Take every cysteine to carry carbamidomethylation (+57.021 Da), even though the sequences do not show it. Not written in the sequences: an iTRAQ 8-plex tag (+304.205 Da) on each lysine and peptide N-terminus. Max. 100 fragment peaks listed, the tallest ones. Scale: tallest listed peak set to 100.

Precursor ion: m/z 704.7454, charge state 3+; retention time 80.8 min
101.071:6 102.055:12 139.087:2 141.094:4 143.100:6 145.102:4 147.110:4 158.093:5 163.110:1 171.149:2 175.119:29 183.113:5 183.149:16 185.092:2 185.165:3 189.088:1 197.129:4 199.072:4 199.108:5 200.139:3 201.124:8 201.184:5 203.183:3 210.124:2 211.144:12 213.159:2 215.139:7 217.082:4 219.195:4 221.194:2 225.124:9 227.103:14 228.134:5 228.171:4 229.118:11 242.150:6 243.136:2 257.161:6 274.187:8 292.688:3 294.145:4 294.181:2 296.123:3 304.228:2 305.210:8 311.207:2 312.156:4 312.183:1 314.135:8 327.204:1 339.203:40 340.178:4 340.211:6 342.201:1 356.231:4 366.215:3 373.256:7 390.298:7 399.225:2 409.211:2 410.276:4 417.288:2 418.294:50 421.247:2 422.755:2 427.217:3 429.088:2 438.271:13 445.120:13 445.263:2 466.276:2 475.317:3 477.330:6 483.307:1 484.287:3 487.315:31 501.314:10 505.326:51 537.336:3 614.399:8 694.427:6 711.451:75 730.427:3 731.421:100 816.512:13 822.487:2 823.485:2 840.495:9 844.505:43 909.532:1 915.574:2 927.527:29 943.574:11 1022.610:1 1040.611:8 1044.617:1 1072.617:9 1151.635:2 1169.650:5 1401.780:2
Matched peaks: y(1) at 175.119 | y(2) at 274.187 | y(3) at 373.256 | y(4) at 501.314 | y(5) at 614.399 | y(6) at 711.451 | y(6)++ at 356.231 | y(7) at 840.495 | y(8) at 927.527 | y(9) at 1040.611 | y(10) at 1169.650 | b(1) at 418.294 | b(2) at 505.326 | b(4) at 731.421 | b(5) at 844.505 | b(6) at 943.574 | b(7) at 1072.617 | b(10) at 1401.780 | y(1)-NH3 at 158.093 | y(2)-NH3 at 257.161 | y(4)-H2O at 483.307 | y(4)-NH3 at 484.287 | y(6)-NH3 at 694.427 | y(7)-H2O at 822.487 | y(10)-H2O at 1151.635 | b(2)-H2O at 487.315 | a(1) at 390.298 | a(2) at 477.330 | a(5) at 816.512 | a(6) at 915.574 | a(7) at 1044.617 | internal-LS-H2O at 183.113 | internal-PL-CO at 183.149 | internal-SP at 185.092 | internal-IV-CO at 185.165 | internal-SE-CO at 189.088 | internal-SE-H2O at 199.072 | internal-PE-CO at 199.108 | internal-QV-CO at 200.139 | internal-LS at 201.124 | internal-PL at 211.144 | internal-IV at 213.159 | internal-EI-CO at 215.139 | internal-SE at 217.082 | internal-EI-H2O at 225.124 | internal-PE at 227.103 | internal-QV at 228.134 | internal-VE at 229.118 | internal-LQ at 242.150 | internal-EI at 243.136 | internal-SPE-H2O at 296.123 | internal-SPE at 314.135 | internal-QVV at 327.204 | internal-PLQ at 339.203 | internal-EIV at 342.201 | internal-SPEI at 427.217 | internal-PLQV at 438.271 | internal-PLQVV at 537.336 | imm Q at 101.071 | imm E at 102.055 | intact tag at 305.210 | internal-PLQ isotope at 340.211
Rank 1: LSPEIVELSEPLQVVR, confident
Chemical formula: C88[13C]7H162N23[15N]O29 | Theoretical neutral mass: 2111.2145 Da | Matched intensity: 87% | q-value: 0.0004 | Protein match: Transmembrane prolyl 4-hydroxylase (P4htm, A6I372) | Neutral mass: 2111.214 Da

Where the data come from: Origin (species): Rattus rattus. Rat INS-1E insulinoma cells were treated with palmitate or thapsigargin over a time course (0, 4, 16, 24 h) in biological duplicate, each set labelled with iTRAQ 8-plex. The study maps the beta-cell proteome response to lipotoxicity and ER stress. Sample details: material: INS-1E insulinoma cells; strain: INS-1E. The proteins were cleaved with trypsin. Instrument = LTQ Orbitrap Velos; fragmentation = HCD.